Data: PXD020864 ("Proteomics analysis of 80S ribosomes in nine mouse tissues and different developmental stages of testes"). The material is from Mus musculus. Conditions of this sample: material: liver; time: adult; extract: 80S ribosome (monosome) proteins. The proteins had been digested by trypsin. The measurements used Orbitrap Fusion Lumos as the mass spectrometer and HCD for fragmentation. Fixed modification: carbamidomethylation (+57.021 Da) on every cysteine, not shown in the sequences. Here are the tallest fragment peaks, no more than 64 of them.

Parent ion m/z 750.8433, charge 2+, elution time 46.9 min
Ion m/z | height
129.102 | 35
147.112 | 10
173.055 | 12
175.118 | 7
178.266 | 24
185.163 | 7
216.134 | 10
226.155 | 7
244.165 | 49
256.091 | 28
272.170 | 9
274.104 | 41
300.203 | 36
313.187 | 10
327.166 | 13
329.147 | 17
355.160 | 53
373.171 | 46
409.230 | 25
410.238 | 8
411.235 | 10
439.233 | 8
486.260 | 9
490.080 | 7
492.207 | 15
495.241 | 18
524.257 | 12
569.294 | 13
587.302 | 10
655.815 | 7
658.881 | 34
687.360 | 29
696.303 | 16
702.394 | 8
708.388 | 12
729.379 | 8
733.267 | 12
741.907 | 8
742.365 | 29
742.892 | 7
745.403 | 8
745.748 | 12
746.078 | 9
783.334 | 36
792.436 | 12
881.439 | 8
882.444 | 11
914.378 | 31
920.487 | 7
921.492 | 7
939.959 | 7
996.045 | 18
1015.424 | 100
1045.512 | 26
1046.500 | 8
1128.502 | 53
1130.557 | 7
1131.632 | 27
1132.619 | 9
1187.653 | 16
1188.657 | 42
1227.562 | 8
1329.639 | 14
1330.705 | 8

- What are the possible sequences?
  * (+43.01)-ETVITMSGDDHPR	highly likely

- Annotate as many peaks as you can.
  1015.42 y9, 1128.50 y10, 355.16 b3-H2O, 373.17 b3, 274.10 b2, 783.33 y7, 914.38 y8, 256.09 b2-H2O, 409.23 y3, 696.30 y6, 569.29 b5-H2O, 524.26 y4, 173.06 b1, 587.30 b5, 272.17 y2, 486.26 b4, 1227.56 y11, 175.12 y1, 655.82 y12-H2O++

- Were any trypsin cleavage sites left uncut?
  None present.

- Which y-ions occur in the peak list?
  y1, y2, y3, y4, y6, y7, y8, y9, y10 and y11.

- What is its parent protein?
  Prolow-density lipoprotein receptor-related protein 1 (Lrp1, Q91ZX7), residues 2324 to 2336.

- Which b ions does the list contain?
  b1, b2, b3, b4 and b5.